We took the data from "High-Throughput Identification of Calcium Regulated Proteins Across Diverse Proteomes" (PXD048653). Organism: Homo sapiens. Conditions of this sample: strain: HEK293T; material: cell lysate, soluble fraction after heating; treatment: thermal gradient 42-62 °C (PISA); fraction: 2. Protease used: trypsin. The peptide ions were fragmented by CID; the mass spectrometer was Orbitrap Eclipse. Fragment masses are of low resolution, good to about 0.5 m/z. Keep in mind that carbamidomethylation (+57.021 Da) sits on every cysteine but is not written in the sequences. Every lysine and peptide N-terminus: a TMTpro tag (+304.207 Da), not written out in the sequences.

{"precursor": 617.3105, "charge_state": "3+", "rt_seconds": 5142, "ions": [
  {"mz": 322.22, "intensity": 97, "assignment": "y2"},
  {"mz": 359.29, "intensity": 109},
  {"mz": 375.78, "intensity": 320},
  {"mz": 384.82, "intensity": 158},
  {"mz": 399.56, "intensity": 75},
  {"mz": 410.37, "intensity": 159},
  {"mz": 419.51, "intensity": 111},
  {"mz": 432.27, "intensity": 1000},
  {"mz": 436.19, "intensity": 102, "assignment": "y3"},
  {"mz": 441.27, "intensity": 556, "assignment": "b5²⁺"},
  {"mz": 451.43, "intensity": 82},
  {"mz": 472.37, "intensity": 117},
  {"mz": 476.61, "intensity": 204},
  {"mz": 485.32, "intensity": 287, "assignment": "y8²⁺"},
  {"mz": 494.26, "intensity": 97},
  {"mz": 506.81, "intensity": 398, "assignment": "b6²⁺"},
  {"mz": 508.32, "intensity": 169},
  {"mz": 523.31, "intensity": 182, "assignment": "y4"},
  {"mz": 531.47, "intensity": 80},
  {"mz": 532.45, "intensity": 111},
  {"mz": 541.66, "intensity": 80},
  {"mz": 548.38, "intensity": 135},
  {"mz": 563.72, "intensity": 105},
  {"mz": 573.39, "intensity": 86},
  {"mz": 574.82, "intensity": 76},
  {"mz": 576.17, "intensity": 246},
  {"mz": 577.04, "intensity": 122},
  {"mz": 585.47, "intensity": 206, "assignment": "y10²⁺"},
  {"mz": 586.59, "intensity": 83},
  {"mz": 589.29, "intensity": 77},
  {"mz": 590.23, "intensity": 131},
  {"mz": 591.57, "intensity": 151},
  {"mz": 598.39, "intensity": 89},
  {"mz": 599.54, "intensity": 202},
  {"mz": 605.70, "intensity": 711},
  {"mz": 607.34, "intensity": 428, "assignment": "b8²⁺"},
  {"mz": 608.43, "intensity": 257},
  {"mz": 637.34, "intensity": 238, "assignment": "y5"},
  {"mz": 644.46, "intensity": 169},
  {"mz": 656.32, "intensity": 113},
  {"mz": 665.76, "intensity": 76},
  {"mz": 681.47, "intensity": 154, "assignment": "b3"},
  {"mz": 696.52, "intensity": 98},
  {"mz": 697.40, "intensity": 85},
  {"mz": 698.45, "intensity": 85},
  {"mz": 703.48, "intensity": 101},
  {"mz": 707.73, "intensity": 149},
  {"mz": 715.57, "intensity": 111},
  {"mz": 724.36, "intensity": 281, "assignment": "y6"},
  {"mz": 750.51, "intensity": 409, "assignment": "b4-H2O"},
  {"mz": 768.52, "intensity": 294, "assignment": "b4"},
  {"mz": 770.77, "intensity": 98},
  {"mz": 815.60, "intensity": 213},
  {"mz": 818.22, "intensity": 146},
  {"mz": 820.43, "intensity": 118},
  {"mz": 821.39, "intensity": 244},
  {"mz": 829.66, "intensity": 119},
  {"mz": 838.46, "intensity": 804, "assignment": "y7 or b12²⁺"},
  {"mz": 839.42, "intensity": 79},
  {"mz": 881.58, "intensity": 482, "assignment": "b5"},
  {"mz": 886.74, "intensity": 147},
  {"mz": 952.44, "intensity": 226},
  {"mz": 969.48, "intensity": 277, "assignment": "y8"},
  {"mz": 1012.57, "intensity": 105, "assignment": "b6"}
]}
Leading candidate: TFQSLMNSNSNFR
Probability correct: 0.99
Mods: only the fixed ones; Molecular formula: C73[13C]7H125N21[15N]2O25S; Protein: Rho guanine nucleotide exchange factor 5 (ARHGEF5, Q12774); Location: 1277-1289; Species: Homo sapiens; Observed mass: 1848.910 Da; Stretches of unproven order: T1-Q3, F12-R13